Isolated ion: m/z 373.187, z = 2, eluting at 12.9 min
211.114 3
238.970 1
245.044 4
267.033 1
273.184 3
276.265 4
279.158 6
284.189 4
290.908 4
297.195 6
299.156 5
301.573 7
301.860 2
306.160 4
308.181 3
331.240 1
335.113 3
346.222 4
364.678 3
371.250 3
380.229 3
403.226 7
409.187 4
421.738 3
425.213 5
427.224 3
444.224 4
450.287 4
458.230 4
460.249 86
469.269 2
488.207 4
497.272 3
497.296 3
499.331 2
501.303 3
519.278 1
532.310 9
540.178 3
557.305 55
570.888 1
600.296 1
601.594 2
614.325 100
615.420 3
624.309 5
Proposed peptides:
#1 MGPGIDR | 0.90
Molecular formula: C30H52N10O10S
Calculated monoisotopic mass: 744.3589 Da
Share of listed intensity explained: 67%
Cleavages seen: 4 of 6
Measured neutral mass: 744.359 Da
Residues the ladder does not order: I5-R7
Assignments:
mz,ion
403.226,y3
460.249,y4
557.305,y5
279.158,y5 2+
614.325,y6
299.156,y6-NH3 2+
364.678,prec-NH3 2+

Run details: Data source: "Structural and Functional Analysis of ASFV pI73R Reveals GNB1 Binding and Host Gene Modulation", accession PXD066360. The sample was obtained from Sus scrofa domesticus. The sample: strain: WSL (wild boar lung cell line); material: cells; genotype: overexpression of ASFV pI73R-GFP. Proteolysis was carried out with trypsin. The instrument used was timsTOF Pro.